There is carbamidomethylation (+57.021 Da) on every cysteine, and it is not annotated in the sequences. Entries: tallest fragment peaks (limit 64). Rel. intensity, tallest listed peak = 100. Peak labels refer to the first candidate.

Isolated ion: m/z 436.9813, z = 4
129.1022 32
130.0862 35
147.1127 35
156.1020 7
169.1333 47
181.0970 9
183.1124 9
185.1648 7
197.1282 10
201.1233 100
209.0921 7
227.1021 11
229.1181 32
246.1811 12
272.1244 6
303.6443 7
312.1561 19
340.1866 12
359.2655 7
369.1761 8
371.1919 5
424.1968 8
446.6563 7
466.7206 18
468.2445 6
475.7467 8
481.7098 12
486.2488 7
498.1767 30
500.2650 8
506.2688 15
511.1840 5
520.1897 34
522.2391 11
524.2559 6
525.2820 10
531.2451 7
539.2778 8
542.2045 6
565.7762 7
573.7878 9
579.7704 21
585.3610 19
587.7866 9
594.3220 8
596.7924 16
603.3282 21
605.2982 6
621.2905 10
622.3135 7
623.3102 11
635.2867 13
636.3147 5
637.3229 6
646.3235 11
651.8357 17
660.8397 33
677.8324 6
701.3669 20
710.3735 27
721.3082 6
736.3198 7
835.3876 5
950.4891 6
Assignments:
147.1127 → y1
246.1811 → y2
359.2655 → y3
623.3102 → y5
312.1561 → y5^2
950.4891 → y8
475.7467 → y8^2
525.2820 → y9^2
603.3282 → y11^2
660.8397 → y12^2
710.3735 → y13^2
229.1181 → b2
129.1022 → y1-H2O
130.0862 → y1-NH3
605.2982 → y5-H2O
303.6443 → y5-NH3^2
721.3082 → y6-NH3
594.3220 → y11-H2O^2
651.8357 → y12-H2O^2
701.3669 → y13-H2O^2
201.1233 → a2
169.1333 → PV-CO internal
197.1282 → PV internal
209.0921 → EP-H2O internal
227.1021 → EP internal
272.1244 → VDG internal
369.1761 → PVDG internal
371.1919 → VDGV internal
468.2445 → PVDGV internal
What it could be:
1) VEPVDGVVLVDPELVK with a calcium ion in place of two protons (+37.947 Da) (unlocalised) - high
Species: Bos taurus
Precursor neutral mass: 1743.896 Da

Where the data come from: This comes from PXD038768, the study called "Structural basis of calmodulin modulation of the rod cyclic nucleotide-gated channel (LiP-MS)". Taxonomy: Bos taurus. Rod outer segments in LiP buffer, calmodulin titration, 5 min proteinase K or water, boiled, deoxycholate, TCEP/iodoacetamide, trypsin/Lys-C, C18 cleanup; Easy-nLC 1200 C18 120 min gradient, Orbitrap Exploris 480, 41-window DIA; pooled DDA for library. Recorded for this sample: material: rod outer segment membranes. The digesting enzyme was trypsin. Spectra were acquired by HCD fragmentation; the instrument was Orbitrap Exploris 480.